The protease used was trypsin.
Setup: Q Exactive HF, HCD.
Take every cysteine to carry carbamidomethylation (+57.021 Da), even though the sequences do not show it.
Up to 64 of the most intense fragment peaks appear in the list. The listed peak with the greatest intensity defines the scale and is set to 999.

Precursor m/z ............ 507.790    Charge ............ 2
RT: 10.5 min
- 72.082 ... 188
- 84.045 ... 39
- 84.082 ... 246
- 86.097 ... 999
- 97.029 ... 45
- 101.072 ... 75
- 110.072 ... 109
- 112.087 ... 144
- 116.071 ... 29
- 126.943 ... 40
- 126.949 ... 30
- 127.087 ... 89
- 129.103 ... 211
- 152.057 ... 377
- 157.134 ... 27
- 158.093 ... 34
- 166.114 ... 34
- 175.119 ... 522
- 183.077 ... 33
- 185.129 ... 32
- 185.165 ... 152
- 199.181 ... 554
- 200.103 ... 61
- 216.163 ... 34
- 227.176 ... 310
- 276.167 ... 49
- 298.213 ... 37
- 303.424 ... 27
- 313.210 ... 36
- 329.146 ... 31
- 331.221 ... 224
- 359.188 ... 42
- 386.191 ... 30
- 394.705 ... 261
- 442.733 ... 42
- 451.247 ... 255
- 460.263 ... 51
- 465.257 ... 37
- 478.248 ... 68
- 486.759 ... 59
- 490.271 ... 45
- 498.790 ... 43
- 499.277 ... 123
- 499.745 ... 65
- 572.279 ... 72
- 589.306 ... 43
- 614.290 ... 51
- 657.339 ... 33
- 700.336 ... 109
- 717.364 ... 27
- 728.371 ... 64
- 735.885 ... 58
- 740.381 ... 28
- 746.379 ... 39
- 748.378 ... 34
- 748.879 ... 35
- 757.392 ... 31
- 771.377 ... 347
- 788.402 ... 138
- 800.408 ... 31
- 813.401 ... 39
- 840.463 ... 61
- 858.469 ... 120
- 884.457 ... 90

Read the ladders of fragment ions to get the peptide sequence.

At charge 2+, a precursor m/z of 507.790 gives a neutral mass of 1013.565 Da.

y series, read from the C-terminus, starting from water plus a proton (19.018):
y1 175.119: +156.101 = R
y2 331.221: +156.102 = R
y3 460.263: +129.042 = E
y4 589.306: +129.043 = E
y5 717.364: +128.058 = Q
y6 788.402: +71.038 = A
Subtracting the last y ion from MH+: 226.17 = perhaps L/I + L/I

b-ion series, N-terminus onward, starting at 1.007 (a proton):
b2 227.176: +226.169 = perhaps L/I + L/I
b3 298.213: +71.037 = A
b(n) 840.463: +542.250 = an unassigned stretch
From: last b ion; to: whole peptide (MH+ - H2O); difference: 156.10 = R

Result: <226.169>AQEERR, incomplete where a mass is shown.

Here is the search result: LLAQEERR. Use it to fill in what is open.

The gap of 226.169 is LL, calculated 226.168.
Whole peptide: calculated 1013.562 Da, measured 1013.565.

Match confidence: 0.99
Peak assignments: 86.10: imm. L/I | 199.18: a2 | 175.12: y1 | 771.38: y6-NH3 | 227.18: b2 | 394.71: y6++ | 451.25: y7++ | 331.22: y2 | 112.09: imm. R-NH3 | 788.40: y6 | 499.28: prec-NH3++ | 700.34: y5-NH3 | 884.46: y7-NH3 | 101.07: imm. Q | 572.28: y4-NH3 | 200.10: internal AQ | 840.46: b7 | 460.26: y3 | 589.31: y4 | 359.19: y5++ | 442.73: y7-NH3++ | 84.05: imm. E-H2O | 298.21: b3 | 313.21: y2-H2O | 158.09: y1-NH3 | 185.13: internal LA | 329.15: internal AQE | 386.19: y6-NH3++ | 717.36: y5 | 157.13: internal LA-CO